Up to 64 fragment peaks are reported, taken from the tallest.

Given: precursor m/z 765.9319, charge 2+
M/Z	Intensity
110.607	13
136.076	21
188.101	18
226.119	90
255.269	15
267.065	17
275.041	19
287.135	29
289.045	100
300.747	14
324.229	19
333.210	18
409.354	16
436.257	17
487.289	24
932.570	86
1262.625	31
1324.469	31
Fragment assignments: y3+ at 333.210, y8+ at 932.570, b3+ at 287.135, int(PLI) at 324.229, int(PQPL) at 436.257, int(PLIY) at 487.289, Imm-Y at 136.076
Plausible peptides: {"TGQSPQPLIYLVSK": "60%", "none of these": "40%"}
Observed mass: 1529.849 Da

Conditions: The sample was prepared from Rattus norvegicus. The peptides result from digestion with trypsin.